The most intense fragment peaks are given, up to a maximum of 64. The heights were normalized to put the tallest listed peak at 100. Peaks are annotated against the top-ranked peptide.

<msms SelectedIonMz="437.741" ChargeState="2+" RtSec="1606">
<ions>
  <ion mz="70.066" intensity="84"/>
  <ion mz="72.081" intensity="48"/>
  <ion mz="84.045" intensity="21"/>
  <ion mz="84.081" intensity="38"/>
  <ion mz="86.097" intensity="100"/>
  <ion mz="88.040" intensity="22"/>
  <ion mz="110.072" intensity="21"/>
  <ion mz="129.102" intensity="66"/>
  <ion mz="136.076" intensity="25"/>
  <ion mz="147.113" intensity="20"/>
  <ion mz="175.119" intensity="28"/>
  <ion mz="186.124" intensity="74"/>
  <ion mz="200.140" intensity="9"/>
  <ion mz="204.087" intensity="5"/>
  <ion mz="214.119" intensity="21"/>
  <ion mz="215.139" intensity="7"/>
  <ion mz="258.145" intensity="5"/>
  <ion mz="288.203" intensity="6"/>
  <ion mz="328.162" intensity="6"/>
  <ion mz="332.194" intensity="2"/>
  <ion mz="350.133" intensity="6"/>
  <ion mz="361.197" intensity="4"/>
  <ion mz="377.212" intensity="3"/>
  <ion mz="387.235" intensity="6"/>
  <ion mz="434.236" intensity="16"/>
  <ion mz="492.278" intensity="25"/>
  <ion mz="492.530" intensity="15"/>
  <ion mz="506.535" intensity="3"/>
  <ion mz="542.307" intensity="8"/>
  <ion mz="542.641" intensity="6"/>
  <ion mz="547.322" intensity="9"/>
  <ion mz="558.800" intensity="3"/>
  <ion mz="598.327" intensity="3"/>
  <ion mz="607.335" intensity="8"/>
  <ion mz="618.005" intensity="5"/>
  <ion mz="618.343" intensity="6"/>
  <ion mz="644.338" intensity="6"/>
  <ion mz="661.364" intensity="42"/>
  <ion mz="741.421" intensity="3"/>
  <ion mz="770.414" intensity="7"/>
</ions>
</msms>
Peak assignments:
86.10: immonium L/I
186.12: a(2)
72.08: immonium V
661.36: y(6)
175.12: y(1)
214.12: b(2)
434.24: y(4)
547.32: y(5)
328.16: b(3)
644.34: y(6)-NH3
377.21: y(3)
Candidates:
1) NVNLGTTR (0.99)
Formula: C35H63N13O13
Calculated monoisotopic mass: 873.4668 Da
Share of listed intensity explained: 45%
Bonds covered: 5 of 7
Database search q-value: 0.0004
Source protein: CLIP-associating protein 1 (Clasp1, Q80TV8)
Observed mass: 873.467 Da

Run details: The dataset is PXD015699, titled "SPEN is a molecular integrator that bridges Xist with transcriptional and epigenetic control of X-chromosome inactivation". Sample organism: Mus musculus. Experimental condition: material: nuclear extract; extract: GFP-trap immunoprecipitate. Protein cleavage by trypsin. Fragmentation by HCD; spectra measured on Q Exactive HF-X.